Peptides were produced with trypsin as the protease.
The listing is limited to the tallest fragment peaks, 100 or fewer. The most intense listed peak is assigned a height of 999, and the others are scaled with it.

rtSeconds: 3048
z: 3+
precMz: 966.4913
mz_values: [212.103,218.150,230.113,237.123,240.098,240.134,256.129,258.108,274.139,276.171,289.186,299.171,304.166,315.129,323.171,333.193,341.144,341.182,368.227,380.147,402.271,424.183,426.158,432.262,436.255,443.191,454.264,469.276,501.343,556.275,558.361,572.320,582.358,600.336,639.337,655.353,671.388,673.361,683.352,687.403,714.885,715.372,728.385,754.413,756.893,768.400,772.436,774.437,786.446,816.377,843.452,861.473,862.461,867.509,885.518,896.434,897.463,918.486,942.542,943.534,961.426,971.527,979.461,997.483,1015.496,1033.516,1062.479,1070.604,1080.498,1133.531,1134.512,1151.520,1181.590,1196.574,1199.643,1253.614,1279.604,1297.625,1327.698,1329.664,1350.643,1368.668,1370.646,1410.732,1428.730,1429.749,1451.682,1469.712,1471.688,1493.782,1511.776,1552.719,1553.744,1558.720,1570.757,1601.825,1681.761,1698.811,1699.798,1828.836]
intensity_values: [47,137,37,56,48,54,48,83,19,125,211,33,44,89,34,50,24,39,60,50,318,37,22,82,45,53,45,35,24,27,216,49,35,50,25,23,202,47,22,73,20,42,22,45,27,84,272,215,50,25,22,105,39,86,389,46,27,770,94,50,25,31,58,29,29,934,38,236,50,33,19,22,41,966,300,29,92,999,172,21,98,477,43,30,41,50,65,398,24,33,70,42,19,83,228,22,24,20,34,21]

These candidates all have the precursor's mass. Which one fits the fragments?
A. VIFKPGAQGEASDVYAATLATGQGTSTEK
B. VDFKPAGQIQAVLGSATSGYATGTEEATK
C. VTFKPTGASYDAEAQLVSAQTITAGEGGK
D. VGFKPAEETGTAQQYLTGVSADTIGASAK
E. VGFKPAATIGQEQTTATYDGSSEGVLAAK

E
b and y ions matched in the spectrum: 1 for A, 2 for B, 0 for C, 4 for D and 26 for E.

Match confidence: 99%
Explained peaks:
  218.150 y2
  289.186 y3
  402.271 y4
  501.343 y5
  558.361 y6
  687.403 y7
  774.437 y8
  861.473 y9
  918.486 y10
  1033.516 y11
  1196.574 y12
  1297.625 y13
  1368.668 y14
  1469.712 y15
  1570.757 y16
  1698.811 y17
  304.166 b3
  432.262 b4
  671.388 b7
  772.436 b8
  885.518 b9
  942.542 b10
  1070.604 b11
  1199.643 b12
  1327.698 b13
  714.885 b14²⁺
  843.452 y9-H2O
  1015.496 y11-H2O
  1279.604 y13-H2O
  1350.643 y14-H2O
  1553.744 y16-NH3
  867.509 b9-H2O
  655.353 b13-H2O²⁺
  1410.732 b14-H2O
  1511.776 b15-H2O
  756.893 b15-NH3²⁺
  276.171 a3
  212.103 int(QT-H2O)
  230.113 int(QT)
  240.098 int(QE-H2O)
  240.134 int(PAA)
  256.129 int(TTA-H2O)
  258.108 int(QE)
  274.139 int(TTA)
  299.171 int(IGQ)
  315.129 int(GQE)
  333.193 int(GFK)
  341.182 int(PAAT)
  368.227 int(KPAA)
  380.147 int(TYD)
  443.191 int(GQEQ)
  454.264 int(PAATI)